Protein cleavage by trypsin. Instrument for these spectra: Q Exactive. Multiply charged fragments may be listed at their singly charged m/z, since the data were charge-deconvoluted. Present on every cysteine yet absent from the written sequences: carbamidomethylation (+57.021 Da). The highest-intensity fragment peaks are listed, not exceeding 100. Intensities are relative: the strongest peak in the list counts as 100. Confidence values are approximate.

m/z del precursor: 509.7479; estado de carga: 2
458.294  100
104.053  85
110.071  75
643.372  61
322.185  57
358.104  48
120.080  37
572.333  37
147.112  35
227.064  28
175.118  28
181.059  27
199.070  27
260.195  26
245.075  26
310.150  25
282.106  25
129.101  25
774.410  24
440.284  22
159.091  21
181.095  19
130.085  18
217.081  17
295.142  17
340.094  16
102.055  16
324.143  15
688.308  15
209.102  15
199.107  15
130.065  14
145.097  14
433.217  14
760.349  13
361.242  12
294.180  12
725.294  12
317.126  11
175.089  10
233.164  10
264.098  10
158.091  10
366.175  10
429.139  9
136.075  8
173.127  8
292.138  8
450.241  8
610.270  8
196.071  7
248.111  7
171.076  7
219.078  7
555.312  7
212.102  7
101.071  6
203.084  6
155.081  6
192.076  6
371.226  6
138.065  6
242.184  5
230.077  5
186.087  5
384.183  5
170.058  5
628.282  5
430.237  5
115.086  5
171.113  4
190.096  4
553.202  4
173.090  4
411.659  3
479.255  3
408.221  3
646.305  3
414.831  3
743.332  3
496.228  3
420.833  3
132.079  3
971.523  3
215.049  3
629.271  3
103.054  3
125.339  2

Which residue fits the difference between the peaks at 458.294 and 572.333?
They sit 114.039 apart, and that matches asparagine (N) (residue mass 114.043).

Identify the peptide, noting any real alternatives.
* EDMANPTLK (confidence 0.99)

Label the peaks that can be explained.
| m/z | ion |
|---|---|
| 102.055 | a1 |
| 104.053 | imm. M |
| 129.101 | y1-H2O |
| 130.085 | y1-NH3 |
| 147.112 | y1 |
| 158.091 | internal-AN-CO |
| 171.113 | internal-PT-CO |
| 175.089 | internal-MA-CO |
| 181.095 | internal-PT-H2O |
| 186.087 | internal-AN |
| 199.107 | internal-PT |
| 203.084 | internal-MA |
| 212.102 | internal-NP |
| 217.081 | a2 |
| 227.064 | b2-H2O |
| 242.184 | y2-H2O |
| 245.075 | b2 |
| 260.195 | y2 |
| 317.126 | internal-MAN |
| 358.104 | b3-H2O |
| 361.242 | y3 |
| 384.183 | internal-ANPT |
| 429.139 | b4-H2O |
| 440.284 | y4-H2O |
| 458.294 | y4 |
| 555.312 | y5-NH3 |
| 572.333 | y5 |
| 643.372 | y6 |
| 774.410 | y7 |

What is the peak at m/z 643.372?
What appears at m/z 643.372 is y6, namely the last 6 residues (ANPTLK), charge 1+.